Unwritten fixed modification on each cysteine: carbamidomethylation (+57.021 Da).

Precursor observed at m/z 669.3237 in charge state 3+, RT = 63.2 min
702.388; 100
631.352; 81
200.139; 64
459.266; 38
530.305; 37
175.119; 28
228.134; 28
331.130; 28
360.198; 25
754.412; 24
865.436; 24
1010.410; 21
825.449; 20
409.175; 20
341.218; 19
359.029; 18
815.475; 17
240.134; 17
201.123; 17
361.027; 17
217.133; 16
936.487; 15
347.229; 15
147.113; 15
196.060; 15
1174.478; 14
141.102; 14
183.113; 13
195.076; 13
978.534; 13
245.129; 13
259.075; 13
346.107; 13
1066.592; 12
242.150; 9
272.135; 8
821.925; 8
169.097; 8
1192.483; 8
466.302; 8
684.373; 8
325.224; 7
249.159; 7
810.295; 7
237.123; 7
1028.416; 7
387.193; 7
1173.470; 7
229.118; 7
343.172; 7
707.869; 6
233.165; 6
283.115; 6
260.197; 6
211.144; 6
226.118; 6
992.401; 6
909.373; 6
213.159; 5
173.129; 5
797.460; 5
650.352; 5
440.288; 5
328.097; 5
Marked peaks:
ion	m/z
int(SL-CO)	173.129
y1	175.119
int(SL-H2O)	183.113
int(SL)	201.123
int(LD)	229.118
int(AVA)	242.150
b2-H2O	259.075
y2-NH3	272.135
y3-NH3	343.172
b3-H2O	346.107
y3	360.198
y4	459.266
y5	530.305
y6	631.352
y7-H2O	684.373
y7	702.388
y13²⁺	707.869
y8-H2O	797.460
b7-H2O	810.295
y8	815.475
y15²⁺	821.925
y16²⁺	865.436
y9	978.534
b9-H2O	1010.410
b9	1028.416
b10-H2O	1173.470
Possible peptides: {"EM[Oxidation]SLDDVVTYIATAVANR + a sodium ion in place of a proton (+21.982 Da) (site open)": "90%"}
Observed mass: 2004.949 Da

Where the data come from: Proteins were proteolysed with trypsin. MS instrument: Q Exactive | fragmentation: HCD.